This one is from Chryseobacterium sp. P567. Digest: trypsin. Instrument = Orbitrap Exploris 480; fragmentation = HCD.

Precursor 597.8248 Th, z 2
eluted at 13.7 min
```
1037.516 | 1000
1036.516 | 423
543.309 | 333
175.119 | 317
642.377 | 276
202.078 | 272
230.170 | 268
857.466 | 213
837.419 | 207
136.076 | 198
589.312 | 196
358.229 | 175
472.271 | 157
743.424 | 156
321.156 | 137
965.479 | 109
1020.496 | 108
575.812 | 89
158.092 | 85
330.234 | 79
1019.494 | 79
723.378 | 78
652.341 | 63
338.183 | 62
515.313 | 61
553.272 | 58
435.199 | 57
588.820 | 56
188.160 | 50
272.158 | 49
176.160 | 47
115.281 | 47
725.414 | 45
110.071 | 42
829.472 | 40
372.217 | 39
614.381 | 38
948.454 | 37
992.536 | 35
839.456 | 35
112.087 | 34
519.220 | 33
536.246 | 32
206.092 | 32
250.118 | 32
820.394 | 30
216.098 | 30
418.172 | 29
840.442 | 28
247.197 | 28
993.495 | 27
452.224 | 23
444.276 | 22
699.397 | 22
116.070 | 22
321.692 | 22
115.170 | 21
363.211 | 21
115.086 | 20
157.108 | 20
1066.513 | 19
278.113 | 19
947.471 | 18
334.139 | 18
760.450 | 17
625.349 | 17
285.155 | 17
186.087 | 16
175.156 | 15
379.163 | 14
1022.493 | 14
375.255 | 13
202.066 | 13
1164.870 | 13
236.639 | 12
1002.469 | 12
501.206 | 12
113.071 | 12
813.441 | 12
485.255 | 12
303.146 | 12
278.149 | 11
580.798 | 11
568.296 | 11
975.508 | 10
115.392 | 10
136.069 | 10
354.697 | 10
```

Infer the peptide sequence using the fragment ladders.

Precursor: m/z 597.8248; charge: 2+; neutral mass: 1193.635 Da.

Reading the y ions from the C-terminus, with water plus a proton (19.018) as the start:
y1 175.119: +156.101 = R
y2 338.183: +163.064 = Y
y3 452.224: +114.041 = N
y4 553.272: +101.048 = T
y5 652.341: +99.069 = V
y6 723.378: +71.037 = A
y7 837.419: +114.041 = N
What is left from the last y ion to MH+: 357.22 = Q with the terminal +229.16

b series, read from the N-terminus, beginning at a proton (1.007):
b1 358.229: +357.222 = Q with the terminal +229.16
b2 472.271: +114.042 = N
b3 543.309: +71.038 = A
b4 642.377: +99.068 = V
b5 743.424: +101.047 = T
b6 857.466: +114.042 = N
Whole peptide (MH+, less water) minus the last b ion: 319.17 = a gap that could be R + Y

[TMT6plex]-QNAVTNYR is the matched peptide, and its calculated mass is 1193.636 Da.

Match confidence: very strong, 99%
Ion assignments: 112.087 imm(R-NH3); 136.076 imm(Y); 157.108 y1-H2O; 158.092 y1-NH3; 175.119 y1; 186.087 int(NA); 216.098 int(TN); 230.170 whole tag; 250.118 int(NY-CO); 272.158 int(AVT); 278.113 int(NY); 285.155 int(NAV); 321.156 y2-NH3; 330.234 a1; 338.183 y2; 358.229 b1; 379.163 int(TNY); 435.199 y3-NH3; 444.276 a2; 452.224 y3; 472.271 b2; 515.313 a3; 536.246 y4-NH3; 543.309 b3; 553.272 y4; 588.820 precursor-H2O^2+; 589.312 precursor-NH3^2+; 614.381 a4; 625.349 b4-NH3; 642.377 b4; 652.341 y5; 723.378 y6; 725.414 b5-H2O; 743.424 b5; 820.394 y7-NH3; 829.472 a6; 837.419 y7; 839.456 b6-H2O; 840.442 b6-NH3; 857.466 b6